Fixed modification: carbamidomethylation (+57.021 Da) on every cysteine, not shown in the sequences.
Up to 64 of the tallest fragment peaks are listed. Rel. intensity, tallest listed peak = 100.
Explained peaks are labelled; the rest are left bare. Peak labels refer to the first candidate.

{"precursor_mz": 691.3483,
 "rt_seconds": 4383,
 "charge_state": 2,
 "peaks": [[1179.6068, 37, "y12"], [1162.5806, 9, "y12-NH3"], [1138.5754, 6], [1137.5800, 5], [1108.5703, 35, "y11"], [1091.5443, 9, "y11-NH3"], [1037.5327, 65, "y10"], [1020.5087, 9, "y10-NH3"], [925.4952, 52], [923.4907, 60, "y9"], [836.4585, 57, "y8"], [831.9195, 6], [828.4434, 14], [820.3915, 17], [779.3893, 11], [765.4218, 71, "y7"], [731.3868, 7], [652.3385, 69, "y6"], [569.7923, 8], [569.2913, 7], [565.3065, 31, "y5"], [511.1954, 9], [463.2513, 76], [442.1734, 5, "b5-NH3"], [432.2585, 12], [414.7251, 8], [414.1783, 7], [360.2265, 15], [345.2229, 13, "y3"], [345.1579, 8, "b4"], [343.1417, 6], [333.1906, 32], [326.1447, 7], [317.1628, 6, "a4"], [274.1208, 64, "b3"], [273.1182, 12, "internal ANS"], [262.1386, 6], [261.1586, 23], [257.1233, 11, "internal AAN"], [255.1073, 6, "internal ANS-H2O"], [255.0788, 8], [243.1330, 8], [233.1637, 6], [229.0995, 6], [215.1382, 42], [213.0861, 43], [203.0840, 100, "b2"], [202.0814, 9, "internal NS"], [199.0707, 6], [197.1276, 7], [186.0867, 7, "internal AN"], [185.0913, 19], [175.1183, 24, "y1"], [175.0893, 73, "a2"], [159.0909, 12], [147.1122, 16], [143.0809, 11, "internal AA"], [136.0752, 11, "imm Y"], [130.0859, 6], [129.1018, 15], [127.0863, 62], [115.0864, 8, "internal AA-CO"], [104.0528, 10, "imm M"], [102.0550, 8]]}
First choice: AMAANSALSGYGIR
Probability correct: 0.99
Mods: none
Molecular formula: C58H96N18O19S
Protein match: 15-hydroxyprostaglandin dehydrogenase [NAD(+)] (zgc:56585, A0A671YDM0)
Species: Sparus aurata

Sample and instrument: The material is from Sparus aurata. Sample conditions: material: skin mucus; treatment: hypoxia. The protease here was trypsin. Instrument of acquisition: Q Exactive.